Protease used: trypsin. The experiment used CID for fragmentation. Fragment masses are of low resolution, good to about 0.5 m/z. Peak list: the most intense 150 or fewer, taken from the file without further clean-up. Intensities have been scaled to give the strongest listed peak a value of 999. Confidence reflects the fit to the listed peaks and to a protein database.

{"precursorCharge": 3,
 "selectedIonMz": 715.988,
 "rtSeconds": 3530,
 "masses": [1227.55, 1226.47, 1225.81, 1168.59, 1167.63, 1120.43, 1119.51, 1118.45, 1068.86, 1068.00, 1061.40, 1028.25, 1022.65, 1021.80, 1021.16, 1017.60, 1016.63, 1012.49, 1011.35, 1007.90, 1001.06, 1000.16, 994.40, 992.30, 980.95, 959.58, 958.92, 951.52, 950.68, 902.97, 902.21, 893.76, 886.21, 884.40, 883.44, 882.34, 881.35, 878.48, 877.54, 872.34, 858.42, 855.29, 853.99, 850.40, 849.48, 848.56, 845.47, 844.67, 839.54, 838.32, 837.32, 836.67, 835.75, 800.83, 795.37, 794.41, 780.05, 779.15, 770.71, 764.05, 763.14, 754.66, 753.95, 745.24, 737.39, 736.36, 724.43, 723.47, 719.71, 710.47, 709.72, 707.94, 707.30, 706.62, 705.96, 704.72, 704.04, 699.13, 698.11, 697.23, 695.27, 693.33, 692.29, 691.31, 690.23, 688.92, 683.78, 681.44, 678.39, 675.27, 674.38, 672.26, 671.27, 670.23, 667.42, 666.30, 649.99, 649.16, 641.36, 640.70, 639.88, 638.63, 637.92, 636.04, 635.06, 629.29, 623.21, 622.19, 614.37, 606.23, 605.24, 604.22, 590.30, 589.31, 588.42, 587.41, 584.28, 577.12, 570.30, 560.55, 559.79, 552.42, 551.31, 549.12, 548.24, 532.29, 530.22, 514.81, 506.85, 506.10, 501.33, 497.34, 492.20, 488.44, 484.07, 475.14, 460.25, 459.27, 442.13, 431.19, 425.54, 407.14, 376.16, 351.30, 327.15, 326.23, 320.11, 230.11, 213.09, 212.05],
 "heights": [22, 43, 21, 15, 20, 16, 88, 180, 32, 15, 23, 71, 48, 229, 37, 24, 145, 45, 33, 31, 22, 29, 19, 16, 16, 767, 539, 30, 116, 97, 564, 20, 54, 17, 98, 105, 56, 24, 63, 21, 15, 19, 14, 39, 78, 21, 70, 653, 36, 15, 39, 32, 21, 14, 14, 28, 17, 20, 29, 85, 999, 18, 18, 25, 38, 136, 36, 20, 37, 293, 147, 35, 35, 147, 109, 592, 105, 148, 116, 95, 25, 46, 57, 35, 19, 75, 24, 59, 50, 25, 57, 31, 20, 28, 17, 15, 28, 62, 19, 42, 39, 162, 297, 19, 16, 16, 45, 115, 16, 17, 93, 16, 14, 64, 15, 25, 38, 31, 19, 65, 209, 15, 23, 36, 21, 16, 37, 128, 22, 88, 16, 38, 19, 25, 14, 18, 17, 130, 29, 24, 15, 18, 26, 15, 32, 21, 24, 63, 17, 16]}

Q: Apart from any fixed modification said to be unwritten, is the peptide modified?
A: No, none.

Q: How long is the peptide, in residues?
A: It contains 18 residues.

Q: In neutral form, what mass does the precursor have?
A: The m/z less the proton mass (1.00728), all multiplied by 3, is 2144.942 Da.

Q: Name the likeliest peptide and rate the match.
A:
1) NDNDYSYRPGDIFNVNDK	0.99

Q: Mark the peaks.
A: 376.16: y3, 589.31: y5, 736.36: y6, 849.48: y7, 1021.80: y9, 1118.45: y10, 559.79: y10^2, 637.92: y11^2, 763.14: y13^2, 844.67: y14^2, 902.21: y15^2, 958.92: y16^2, 1016.63: y17^2, 230.11: b2, 459.27: b4, 622.19: b5, 872.34: b7, 514.81: b8^2, 605.24: b5-17, 691.31: b6-18, 460.25: b4 isotope, 590.30: y5 isotope, 606.23: b5-17 isotope, 623.21: b5 isotope, 737.39: y6 isotope, 850.40: y7 isotope, 1022.65: y9 isotope, 1119.51: y10 isotope